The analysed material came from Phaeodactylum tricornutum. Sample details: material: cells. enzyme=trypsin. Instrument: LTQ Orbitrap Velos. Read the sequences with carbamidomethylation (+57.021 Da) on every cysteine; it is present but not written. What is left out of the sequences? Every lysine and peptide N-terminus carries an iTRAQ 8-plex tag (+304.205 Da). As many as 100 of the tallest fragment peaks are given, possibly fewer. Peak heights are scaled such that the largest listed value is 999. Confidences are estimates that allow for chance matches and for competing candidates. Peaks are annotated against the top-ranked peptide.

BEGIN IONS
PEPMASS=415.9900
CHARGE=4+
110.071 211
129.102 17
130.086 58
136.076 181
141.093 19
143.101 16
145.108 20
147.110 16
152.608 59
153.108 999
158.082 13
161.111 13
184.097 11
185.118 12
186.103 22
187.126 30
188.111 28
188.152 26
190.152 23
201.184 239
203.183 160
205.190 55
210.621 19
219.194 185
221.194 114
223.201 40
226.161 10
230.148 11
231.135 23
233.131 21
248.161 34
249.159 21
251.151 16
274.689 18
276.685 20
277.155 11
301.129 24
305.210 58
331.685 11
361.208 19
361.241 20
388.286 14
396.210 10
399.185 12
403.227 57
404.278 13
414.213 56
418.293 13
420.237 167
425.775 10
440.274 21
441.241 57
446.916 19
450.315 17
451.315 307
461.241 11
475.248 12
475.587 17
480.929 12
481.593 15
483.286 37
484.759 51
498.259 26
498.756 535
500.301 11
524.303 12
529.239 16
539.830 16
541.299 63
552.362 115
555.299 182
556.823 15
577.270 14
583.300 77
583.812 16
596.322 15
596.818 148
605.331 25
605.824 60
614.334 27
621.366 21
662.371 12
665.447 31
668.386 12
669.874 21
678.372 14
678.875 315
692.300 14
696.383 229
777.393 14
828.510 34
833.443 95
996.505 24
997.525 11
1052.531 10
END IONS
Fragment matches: y1 451.315 | y1^2+ 226.161 | y2 552.362 | y2^2+ 276.685 | y3 665.447 | y4 828.510 | y5^2+ 483.286 | y6^2+ 539.830 | y7^2+ 621.366 | b1 420.237 | b2 583.300 | b3 696.383 | b4 833.443 | b5 996.505 | b5^2+ 498.756 | b6^2+ 555.299 | b7^2+ 605.824 | b3-H2O 678.372 | b7-H2O^2+ 596.818 | a3 668.386 | YL-CO internal 249.159 | LH internal 251.151 | YL internal 277.155 | HY internal 301.129 | YLH internal 414.213 | YLHY internal 577.270 | immonium H 110.071 | immonium Y 136.076 | whole tag 305.210
Peptide: DYLHYITK
Est. probability: 99%
Theoretical neutral mass: 1659.9446 Da; Error: -8.2 ppm; Matched intensity: 45%; Protein: Small ribosomal subunit protein uS17 N-terminal domain-containing protein (PHATRDRAFT_28562, B7G2U6); Position in protein: 98-105; Measured neutral mass: 1659.931 Da; Residues whose order the peaks leave open: none